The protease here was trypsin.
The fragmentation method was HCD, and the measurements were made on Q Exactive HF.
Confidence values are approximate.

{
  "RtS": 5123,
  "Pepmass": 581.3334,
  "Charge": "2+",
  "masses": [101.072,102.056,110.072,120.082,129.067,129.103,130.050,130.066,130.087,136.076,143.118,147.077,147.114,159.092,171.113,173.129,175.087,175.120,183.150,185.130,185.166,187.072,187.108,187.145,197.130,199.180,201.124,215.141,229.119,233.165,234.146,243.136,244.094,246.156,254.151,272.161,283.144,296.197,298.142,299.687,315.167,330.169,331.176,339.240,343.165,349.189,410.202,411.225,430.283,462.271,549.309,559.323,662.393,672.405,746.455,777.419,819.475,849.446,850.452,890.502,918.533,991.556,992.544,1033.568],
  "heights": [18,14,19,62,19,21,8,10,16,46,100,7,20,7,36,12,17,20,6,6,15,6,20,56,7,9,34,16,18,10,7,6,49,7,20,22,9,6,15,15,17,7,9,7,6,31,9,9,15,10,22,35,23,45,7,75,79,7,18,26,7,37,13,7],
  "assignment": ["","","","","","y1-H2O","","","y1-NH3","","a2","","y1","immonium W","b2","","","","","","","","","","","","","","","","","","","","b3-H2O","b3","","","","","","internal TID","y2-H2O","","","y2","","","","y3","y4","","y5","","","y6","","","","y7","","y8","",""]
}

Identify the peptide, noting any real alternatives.
GITIDISLW[Oxidation]K, 0.90